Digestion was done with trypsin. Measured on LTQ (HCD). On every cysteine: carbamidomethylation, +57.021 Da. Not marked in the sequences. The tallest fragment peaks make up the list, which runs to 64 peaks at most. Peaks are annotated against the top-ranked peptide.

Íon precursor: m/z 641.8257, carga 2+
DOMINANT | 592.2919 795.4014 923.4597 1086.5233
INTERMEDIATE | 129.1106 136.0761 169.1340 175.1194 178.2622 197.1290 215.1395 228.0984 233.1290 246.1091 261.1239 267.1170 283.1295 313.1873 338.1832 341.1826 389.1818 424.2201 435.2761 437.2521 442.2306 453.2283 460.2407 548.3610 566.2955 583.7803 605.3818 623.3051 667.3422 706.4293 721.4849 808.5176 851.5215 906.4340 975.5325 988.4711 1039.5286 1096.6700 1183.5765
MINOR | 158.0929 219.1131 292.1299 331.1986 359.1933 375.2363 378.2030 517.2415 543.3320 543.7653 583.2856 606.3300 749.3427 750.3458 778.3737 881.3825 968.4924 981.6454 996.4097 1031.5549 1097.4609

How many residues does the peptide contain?
Length: 10 residues.

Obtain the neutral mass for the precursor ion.
(m/z − 1.00728) × 2 = 1281.637 Da.

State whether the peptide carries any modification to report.
No modification to report.

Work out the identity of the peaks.
  175.1194 y1 +R
  338.1832 y2 +Y
  437.2521 y3 +V
  566.2955 y4 +E
  667.3422 y5 +T
  795.4014 y6 +Q
  923.4597 y7 +Q
  1086.5233 y8 +Y
  543.7653 y8^2
  1183.5765 y9 +P
  592.2919 y9^2
  197.1290 b2 +VP
  158.0929 y1-17
  778.3737 y6-17
  906.4340 y7-17
  453.2283 y7-18^2
  583.2856 y9-18^2
  583.7803 y9-17^2
  169.1340 a2
  233.1290 int. PY-28
  261.1239 int. PY
  292.1299 int. YQ
  389.1818 int. PYQ
  517.2415 int. PYQQ
  136.0761 immonium Y

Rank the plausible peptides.
VPYQQTEVYR
Certainty: 99%

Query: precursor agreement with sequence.
Against the calculated m/z of 641.8250, the error is +1.2 ppm.

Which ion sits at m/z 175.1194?
The ion observed at m/z 175.1194 is y1. It represents the last residue (R), charge 1+.

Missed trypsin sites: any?
None.